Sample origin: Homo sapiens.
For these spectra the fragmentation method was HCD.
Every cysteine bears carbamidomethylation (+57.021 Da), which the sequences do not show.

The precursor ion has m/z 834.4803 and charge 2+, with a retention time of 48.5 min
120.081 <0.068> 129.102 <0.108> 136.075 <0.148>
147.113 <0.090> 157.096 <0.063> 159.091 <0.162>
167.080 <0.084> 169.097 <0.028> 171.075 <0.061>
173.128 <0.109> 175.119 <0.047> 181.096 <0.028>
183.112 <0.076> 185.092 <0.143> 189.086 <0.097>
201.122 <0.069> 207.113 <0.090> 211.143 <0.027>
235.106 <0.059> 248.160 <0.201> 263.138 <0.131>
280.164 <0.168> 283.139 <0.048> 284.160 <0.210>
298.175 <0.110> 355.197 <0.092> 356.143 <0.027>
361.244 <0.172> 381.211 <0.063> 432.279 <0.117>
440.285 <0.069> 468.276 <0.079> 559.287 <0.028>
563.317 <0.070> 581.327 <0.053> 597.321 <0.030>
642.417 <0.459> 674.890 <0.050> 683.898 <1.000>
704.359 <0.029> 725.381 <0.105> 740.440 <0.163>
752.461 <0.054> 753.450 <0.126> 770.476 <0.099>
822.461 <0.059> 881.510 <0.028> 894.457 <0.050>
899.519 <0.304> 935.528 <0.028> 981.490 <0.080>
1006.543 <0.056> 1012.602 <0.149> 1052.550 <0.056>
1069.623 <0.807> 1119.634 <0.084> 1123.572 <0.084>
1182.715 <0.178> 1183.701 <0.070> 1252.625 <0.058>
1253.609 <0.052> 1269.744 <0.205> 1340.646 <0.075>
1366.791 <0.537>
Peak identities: 147.11: y1, 248.16: y2, 361.24: y3, 432.28: y4, 642.42: y6, 770.48: y7, 899.52: y8, 1012.60: y9, 1069.62: y10, 1182.72: y11, 1269.74: y12, 1366.79: y13, 683.90: y13^2, 740.44: y14^2, 189.09: b2, 129.10: y1-H2O, 752.46: y7-H2O, 753.45: y7-NH3, 881.51: y8-H2O, 674.89: y13-H2O^2, 171.08: b2-H2O, 284.16: b3-H2O, 381.21: b4-H2O, 581.33: b6-H2O, 157.10: internal PS-CO, 167.08: internal PS-H2O, 173.13: internal SL-CO, 183.11: internal SL-H2O, 185.09: internal PS, 201.12: internal SL, 211.14: internal LP, 280.16: internal SLP-H2O, 298.18: internal SLP, 355.20: internal PSLG, 597.32: internal PSLGLE
Sequence: TSLPSLGLEQPLALTK
Estimated probability: 0.99
Elemental formula: C75H130N18O24 | Theoretical neutral mass: 1666.9505 Da | Precursor mass error: -2.7 ppm | Explained intensity: 76% | Bonds covered: 13 of 15 | Stretches of unproven order: T1-S2, P11-L12